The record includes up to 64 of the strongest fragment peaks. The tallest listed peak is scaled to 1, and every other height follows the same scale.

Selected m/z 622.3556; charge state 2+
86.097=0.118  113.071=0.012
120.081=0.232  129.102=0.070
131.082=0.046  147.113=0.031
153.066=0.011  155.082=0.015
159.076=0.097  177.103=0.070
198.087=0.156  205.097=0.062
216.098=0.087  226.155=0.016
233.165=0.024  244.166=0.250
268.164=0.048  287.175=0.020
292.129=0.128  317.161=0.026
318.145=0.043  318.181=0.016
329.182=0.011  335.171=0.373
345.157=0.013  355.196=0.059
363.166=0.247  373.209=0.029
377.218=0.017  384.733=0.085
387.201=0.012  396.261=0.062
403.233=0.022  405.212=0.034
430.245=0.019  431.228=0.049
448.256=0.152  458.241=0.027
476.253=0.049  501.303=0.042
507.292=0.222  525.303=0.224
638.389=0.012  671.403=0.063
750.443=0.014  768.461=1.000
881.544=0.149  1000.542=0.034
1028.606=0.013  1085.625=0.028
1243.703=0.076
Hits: {"ASGFLPGIKEPK": 0.99}
Calculated monoisotopic mass: 1242.6972 Da
Precursor error: -0.5 ppm
Share of listed intensity explained: 89%
Bonds covered: 9 of 11
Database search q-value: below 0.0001
Protein: Putative nucleic-acid-binding protein (NVIE_020320, A0A060HI82)
Location: 94-105
Measured neutral mass: 1242.697 Da
Order not shown by the fragments: A1-S2, G7-I8
Annotated peaks:
86.10,imm(L/I)
120.08,imm(F)
129.10,y(1)-H2O
131.08,a(2)
147.11,y(1)
155.08,int. PG
159.08,b(2)
177.10,int. GF-CO
198.09,b(3)-H2O
205.10,int. GF
216.10,b(3)
226.16,y(2)-H2O
244.17,y(2)
268.16,int. LPG
292.13,int. SGF
318.18,int. GFL
335.17,a(4)
345.16,b(4)-H2O
355.20,y(3)-H2O
363.17,b(4)
373.21,y(3)
384.73,y(7)²⁺
396.26,int. PGIK
405.21,int. SGFL
448.26,a(5)
458.24,b(5)-H2O
476.25,b(5)
501.30,y(4)
525.30,int. PGIKE
671.40,y(6)
750.44,y(7)-H2O
768.46,y(7)
881.54,y(8)
1000.54,b(10)
1028.61,y(9)
1085.63,y(10)
1243.70,p

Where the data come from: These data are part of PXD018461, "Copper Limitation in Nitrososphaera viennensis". In terms of species, the sample is from Nitrososphaera viennensis EN76. Protein cleavage by trypsin. Acquired on Q Exactive Plus. Processing: isotope clusters collapsed and converted to charge 1; other peaks left as measured.